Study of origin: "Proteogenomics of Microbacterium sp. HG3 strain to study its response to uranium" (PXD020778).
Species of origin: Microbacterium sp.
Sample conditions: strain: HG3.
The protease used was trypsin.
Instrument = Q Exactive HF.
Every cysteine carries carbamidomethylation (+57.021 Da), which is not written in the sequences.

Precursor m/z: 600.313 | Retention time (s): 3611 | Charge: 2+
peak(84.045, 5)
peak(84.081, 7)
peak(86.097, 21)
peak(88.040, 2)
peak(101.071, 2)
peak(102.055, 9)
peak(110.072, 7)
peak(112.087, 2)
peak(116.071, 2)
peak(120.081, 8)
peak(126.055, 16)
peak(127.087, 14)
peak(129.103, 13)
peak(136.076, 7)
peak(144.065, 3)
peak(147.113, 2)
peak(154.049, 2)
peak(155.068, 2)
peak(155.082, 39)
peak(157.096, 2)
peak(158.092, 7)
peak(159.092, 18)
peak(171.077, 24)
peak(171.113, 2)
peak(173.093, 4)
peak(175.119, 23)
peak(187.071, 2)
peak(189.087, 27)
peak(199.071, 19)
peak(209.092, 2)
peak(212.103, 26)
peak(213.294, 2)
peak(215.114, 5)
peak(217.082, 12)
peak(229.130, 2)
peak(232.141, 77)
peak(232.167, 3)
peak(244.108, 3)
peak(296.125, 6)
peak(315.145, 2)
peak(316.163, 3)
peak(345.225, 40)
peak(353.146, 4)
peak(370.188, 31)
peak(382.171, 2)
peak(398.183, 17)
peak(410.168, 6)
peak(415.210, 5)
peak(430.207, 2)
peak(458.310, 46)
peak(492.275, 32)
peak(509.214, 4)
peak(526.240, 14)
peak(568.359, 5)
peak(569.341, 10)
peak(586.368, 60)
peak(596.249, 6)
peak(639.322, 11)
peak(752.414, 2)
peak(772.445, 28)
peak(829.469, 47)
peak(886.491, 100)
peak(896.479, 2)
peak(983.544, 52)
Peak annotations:
84.045  E-H2O immonium
86.097  L/I immonium
101.071  Q immonium
102.055  a1+
112.087  R-NH3 immonium
127.087  int. PG-CO
155.082  int. PG
158.092  y1-NH3+
159.092  W immonium
171.113  int. IG
175.119  y1+
189.087  a2+
199.071  b2-H2O+
212.103  int. PGG
215.114  y2-NH3+
217.082  b2+
232.141  y2+
244.108  int. GW
296.125  b3-H2O+
315.145  int. WQ
345.225  y3+
353.146  b4-H2O+
398.183  int. PGGW
410.168  b5-H2O+
458.310  y4+
492.275  y9++
526.240  int. PGGWQ
569.341  y5-NH3+
586.368  y5+
596.249  b6-H2O+
639.322  int. PGGWQL
772.445  y6+
829.469  y7+
886.491  y8+
983.544  y9+
Top hit: ESPGGWQLIGR
P(correct): 0.99
Modifications: none
Explained intensity: 83%
Bond coverage: 9 of 10
Precursor neutral mass: 1198.611 Da